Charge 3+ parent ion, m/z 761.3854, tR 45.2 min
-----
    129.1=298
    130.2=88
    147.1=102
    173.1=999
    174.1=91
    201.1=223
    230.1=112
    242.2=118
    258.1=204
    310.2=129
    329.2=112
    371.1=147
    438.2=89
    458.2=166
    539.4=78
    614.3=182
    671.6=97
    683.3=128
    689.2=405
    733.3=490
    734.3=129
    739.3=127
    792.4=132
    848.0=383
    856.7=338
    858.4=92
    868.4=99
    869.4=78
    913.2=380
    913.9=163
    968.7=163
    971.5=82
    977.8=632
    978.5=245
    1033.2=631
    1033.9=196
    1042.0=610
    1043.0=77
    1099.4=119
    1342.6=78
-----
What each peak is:
147.1: y1 +K
310.2: y2 +Y
438.2: y3 +K
539.4: y4 +T
739.3: y6 +SL
868.4: y7 +E
671.6: y11++
792.4: y13++ +EL
856.7: y14++ +Q
913.2: y15++ +I
977.8: y16++ +E
1042.0: y17++ +Q
201.1: b2 +SL
329.2: b3 +Q
458.2: b4 +E
129.1: y1-H2O
968.7: y16-H2O++
173.1: a2
Rank 1: SLQEIQELDKDDESLTKYK
Confidence in the match: confident
Calculated mass: 2281.1325 Da; Precursor mass error: +0.8 ppm; Share of listed intensity explained: 53%; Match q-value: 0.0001; Stretches of unproven order: S1-L2, E7-L8, D9-D12, S14-L15

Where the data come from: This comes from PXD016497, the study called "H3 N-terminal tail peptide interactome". Biological source: Xenopus laevis. Sample details: material: egg extract; extract: biotinylated H3.3 N-terminal tail peptide pull-down, streptavidin beads. Digest: trypsin. MS2 spectra: HCD, acquired on Orbitrap Fusion. MS2 resolution: low (0.5 m/z tolerance).